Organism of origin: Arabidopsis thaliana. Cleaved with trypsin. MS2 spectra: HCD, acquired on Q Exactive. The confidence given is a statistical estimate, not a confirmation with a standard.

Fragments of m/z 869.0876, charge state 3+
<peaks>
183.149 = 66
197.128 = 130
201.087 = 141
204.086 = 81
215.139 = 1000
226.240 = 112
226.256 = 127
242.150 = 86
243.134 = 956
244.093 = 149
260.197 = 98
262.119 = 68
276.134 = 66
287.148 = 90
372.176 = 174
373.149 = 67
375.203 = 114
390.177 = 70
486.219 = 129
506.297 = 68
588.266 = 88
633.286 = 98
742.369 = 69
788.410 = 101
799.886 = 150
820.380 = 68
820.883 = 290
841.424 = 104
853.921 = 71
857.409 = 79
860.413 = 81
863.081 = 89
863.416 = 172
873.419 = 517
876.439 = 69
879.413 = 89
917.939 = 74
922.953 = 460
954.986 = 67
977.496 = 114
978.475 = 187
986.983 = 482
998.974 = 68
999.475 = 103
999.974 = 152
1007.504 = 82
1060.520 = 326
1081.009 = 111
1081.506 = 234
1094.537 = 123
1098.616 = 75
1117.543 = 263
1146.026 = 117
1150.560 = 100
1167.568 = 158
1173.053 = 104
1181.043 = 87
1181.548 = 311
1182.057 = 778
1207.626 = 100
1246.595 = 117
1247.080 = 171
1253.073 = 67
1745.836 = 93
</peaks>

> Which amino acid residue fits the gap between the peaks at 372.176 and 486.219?
A gap of 114.043 fits asparagine (N), residue mass 114.043.

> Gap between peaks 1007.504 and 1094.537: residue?
A gap of 87.033 fits serine (S), residue mass 87.032.

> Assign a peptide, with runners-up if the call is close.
{"LEENFQVFDFELSKEDM(+15.99)EVIK": "near certain"}

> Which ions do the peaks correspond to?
{"a2": 215.14, "b2": 243.13, "y19(2+)": 1182.06, "y14(2+)": 873.42, "y16(2+)": 986.98, "y15(2+)": 922.95, "y17(2+)": 1060.52, "y18(2+)": 1117.54, "y16-NH3(2+)": 978.48, "b3": 372.18, "parent-NH3(3+)": 863.42, "y13(2+)": 799.89, "int EN": 244.09, "b4": 486.22, "y9": 1094.54, "y20(2+)": 1246.60, "int FQV": 375.20, "y14-CH4SO(2+)": 841.42, "y19-H2O(2+)": 1173.05, "y10": 1207.63, "b5": 633.29, "y2": 260.20, "y14": 1745.84, "y7": 879.41, "parent-H2O(3+)": 863.08, "y8": 1007.50, "b7": 860.41, "int NFQ": 390.18, "y12(2+)": 742.37, "int NF": 262.12, "y16-CH4SO(2+)": 954.99, "int FQ": 276.13}

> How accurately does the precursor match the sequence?
theoretical_mz=869.0841; error=+4.0 ppm.

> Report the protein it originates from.
Putative NADPH dependent mannose 6-phosphate reductase (Q8LBG6), residues 268 to 288; number of other genes with the same peptide: 1.

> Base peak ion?
The ion a2 accounts for m/z 215.139: the first 2 residues (LE), charge 1+, minus CO.